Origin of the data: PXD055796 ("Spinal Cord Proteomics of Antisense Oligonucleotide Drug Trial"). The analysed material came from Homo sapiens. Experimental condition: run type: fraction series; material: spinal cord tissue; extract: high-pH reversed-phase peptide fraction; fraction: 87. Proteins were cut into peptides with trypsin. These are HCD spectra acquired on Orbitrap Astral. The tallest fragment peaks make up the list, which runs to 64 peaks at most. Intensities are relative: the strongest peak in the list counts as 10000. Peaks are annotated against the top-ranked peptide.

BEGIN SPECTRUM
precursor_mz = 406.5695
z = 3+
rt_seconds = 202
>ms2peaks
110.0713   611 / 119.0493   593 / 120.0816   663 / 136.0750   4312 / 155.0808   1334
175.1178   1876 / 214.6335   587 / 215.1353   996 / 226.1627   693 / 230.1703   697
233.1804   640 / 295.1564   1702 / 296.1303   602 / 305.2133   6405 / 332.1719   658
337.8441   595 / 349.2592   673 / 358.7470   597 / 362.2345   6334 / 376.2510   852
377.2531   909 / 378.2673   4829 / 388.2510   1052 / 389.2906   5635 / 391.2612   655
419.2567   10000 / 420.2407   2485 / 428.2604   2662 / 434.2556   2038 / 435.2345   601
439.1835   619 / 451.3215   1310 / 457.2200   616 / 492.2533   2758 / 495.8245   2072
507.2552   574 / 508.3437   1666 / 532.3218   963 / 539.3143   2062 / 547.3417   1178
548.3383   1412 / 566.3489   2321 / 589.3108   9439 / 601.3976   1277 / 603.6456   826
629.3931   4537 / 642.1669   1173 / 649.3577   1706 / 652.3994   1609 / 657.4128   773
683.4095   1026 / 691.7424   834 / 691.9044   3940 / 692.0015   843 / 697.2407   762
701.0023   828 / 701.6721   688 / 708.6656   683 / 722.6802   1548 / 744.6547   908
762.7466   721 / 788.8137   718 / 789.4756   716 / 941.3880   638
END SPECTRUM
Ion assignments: y1+ = 175.1178, y3+ = 435.2345, y4+ = 492.2533, y5+ = 589.3108, y5++ = 295.1564, b1+ = 362.2345, b2+ = 419.2567, b4+ = 629.3931, a2+ = 391.2612, a4+ = 601.3976, imm(Y) = 136.0750, tag ion = 305.2133
Rank 1: (tmtpro)-GGPLPGPYR - very high, 99%
Precursor error: -1.8 ppm